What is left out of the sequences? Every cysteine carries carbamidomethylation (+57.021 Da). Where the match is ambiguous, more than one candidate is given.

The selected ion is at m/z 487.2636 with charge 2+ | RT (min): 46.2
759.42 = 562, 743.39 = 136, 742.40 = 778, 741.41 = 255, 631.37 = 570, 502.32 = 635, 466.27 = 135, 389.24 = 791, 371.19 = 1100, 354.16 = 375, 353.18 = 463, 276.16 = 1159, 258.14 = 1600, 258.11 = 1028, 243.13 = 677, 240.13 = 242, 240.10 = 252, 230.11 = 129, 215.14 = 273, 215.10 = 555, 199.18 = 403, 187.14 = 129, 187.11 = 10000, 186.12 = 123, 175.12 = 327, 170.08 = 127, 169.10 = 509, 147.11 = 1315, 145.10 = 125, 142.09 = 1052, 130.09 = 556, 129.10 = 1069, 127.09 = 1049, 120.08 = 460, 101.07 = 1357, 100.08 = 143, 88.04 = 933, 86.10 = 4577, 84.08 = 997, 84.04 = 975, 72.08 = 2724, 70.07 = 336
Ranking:
1) DVQELIEK - 99%
Mods: none; Formula: C42H72N10O16; Monoisotopic mass: 972.5128 Da; Precursor mass error: -0.1 ppm; Matched intensity: 86%; Bonds covered: 6 of 7; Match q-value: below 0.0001; Measured neutral mass: 972.513 Da; Order not shown by the fragments: D1-V2
Assignments: 72.08 is imm(V), 84.04 is imm(E-H2O), 84.08 is imm(K-NH3), 86.10 is imm(L/I), 88.04 is a1, 101.07 is imm(Q), 129.10 is y1-H2O, 130.09 is y1-NH3, 147.11 is y1, 187.11 is a2, 215.10 is b2, 215.14 is int(EL-CO), 230.11 is int(QE-CO), 240.10 is int(QE-H2O), 243.13 is int(EL), 258.11 is int(QE), 258.14 is y2-H2O, 276.16 is y2, 353.18 is int(QEL-H2O), 371.19 is int(QEL), 389.24 is y3, 502.32 is y4, 631.37 is y5, 741.41 is y6-H2O, 742.40 is y6-NH3, 759.42 is y6

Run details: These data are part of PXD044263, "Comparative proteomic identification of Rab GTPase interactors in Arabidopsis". Species: Arabidopsis thaliana. Sample conditions: strain: Col-0; material: roots; treatment: naphthyl acetic acid; dose: 5 µM; time: 3 days after treatment (17 days growth); medium: 0.3x Murashige and Skoog, 1% sucrose, liquid; extract: anti-GFP co-immunoprecipitation of crosslinked microsomes. The proteins had been digested by trypsin. Recorded on Q Exactive.